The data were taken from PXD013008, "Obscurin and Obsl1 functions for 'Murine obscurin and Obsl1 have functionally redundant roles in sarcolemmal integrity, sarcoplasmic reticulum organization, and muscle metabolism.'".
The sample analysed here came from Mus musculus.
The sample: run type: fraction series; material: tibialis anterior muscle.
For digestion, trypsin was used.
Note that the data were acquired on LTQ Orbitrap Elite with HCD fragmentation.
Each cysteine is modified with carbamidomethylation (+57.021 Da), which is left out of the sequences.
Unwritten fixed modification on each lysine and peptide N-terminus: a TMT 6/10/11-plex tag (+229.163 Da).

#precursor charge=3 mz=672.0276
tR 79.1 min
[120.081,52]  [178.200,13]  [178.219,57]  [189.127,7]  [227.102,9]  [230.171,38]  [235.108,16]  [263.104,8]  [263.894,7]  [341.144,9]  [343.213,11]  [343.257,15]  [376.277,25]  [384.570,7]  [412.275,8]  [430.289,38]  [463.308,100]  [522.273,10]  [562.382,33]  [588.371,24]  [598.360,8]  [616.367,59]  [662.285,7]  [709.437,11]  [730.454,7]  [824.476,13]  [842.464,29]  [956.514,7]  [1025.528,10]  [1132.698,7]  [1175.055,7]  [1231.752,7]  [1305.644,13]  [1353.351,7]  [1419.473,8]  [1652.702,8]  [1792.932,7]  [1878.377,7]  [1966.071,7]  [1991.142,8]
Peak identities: {"120.081": "Imm-F", "227.102": "PE internal", "230.171": "tag ion", "235.108": "SF internal", "263.104": "FD internal", "343.257": "b1", "376.277": "y1", "412.275": "b2-H2O", "430.289": "b2", "463.308": "y2", "562.382": "y3", "588.371": "a3", "598.360": "b3-H2O", "616.367": "b3", "709.437": "y4", "824.476": "y5", "842.464": "b5", "956.514": "b6", "1025.528": "b7-H2O", "1305.644": "b9"}
Rank 1: ISWPENSFDFVSK (confidence 99%)
Elemental formula: C89[13C]8H142N18[15N]2O26 | Precursor mass error: -0.2 ppm | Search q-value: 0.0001 | Measured neutral mass: 2013.061 Da | Order not fixed by the main ion series: P4-E5, S7-F8